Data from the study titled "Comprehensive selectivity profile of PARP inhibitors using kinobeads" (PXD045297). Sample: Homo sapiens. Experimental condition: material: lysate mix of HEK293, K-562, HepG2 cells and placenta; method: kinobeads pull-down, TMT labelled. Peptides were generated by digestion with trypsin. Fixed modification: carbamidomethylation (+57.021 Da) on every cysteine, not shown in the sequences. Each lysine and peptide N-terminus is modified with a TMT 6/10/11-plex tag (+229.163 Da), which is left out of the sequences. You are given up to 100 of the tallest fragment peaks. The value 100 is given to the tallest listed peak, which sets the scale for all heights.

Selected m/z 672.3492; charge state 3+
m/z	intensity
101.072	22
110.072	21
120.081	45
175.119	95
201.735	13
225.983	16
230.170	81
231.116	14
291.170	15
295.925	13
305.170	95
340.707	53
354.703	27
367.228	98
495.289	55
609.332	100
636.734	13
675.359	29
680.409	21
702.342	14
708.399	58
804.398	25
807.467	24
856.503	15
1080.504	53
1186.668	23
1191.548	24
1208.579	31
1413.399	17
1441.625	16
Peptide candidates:
1) HQNVVQFEECVLQR, firm, 99%
Modified residues: only the fixed ones
Formula: C84[13C]4H140N25[15N]O26S
Bonds covered: 9 of 13
Residues the ladder does not order: F7-E8, C10-Q13
Marked peaks:
* 101.07 = immonium Q
* 110.07 = immonium H
* 120.08 = immonium F
* 175.12 = y1
* 230.17 = whole tag
* 305.17 = b3(2+)
* 354.70 = b4(2+)
* 367.23 = b1
* 495.29 = b2
* 609.33 = b3
* 675.36 = y5
* 708.40 = b4
* 804.40 = y6
* 807.47 = b5
* 1080.50 = y8
* 1191.55 = y9-17
* 1208.58 = y9